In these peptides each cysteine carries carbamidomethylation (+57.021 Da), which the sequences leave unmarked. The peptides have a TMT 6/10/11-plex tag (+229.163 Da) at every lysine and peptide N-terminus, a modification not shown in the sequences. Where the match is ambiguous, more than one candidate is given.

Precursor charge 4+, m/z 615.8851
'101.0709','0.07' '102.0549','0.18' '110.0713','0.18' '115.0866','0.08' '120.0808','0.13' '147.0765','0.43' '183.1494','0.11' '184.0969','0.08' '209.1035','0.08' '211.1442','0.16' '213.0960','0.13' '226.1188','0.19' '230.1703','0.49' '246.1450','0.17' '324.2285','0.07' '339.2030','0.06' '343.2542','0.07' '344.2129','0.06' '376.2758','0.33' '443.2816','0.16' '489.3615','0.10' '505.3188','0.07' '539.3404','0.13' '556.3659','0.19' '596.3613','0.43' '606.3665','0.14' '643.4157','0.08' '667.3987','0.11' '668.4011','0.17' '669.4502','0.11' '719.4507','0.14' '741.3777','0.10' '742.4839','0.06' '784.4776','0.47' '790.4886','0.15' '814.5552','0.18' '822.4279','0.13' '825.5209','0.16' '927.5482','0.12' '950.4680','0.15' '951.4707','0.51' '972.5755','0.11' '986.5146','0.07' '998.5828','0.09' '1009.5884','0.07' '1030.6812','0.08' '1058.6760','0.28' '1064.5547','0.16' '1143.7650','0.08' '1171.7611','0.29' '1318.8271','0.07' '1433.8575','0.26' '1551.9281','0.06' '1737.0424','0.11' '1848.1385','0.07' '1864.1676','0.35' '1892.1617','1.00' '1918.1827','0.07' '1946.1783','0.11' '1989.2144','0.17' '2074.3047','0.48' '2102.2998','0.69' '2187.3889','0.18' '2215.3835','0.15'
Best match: LNKPFLFDTKPLIVQ
Certainty: very high
Mods: only the fixed ones
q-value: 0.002
Protein match: Calnexin (CANX, P27824)
Observed mass: 2459.511 Da
Cleavage: one end was not made by the enzyme
Order not fixed by the main ion series: N2-K3, P4-F5, T9-K10
Labelled peaks:
101.0709  immonium Q
120.0808  immonium F
147.0765  y1
230.1703  whole tag
246.1450  y2
324.2285  PLI internal
343.2542  b1
556.3659  TKP internal
669.4502  TKPL internal
814.5552  b3
1030.6812  a5
1058.6760  b5
1143.7650  a6
1171.7611  b6
1318.8271  b7
1433.8575  b8
1864.1676  a10
1892.1617  b10
1989.2144  b11
2074.3047  a12
2102.2998  b12
2187.3889  a13
2215.3835  b13

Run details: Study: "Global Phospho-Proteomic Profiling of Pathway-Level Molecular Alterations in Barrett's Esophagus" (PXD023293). Sample origin: Homo sapiens. Experimental condition: material: esophageal biopsy; multiplexed: Barrett's esophagus, paired adjacent normal and non-Barrett's control biopsies. The digesting enzyme was trypsin. Instrument used: Q Exactive HF-X. The peak lists were processed by MaxQuant, which moves fragments of known charge to their 1+ m/z.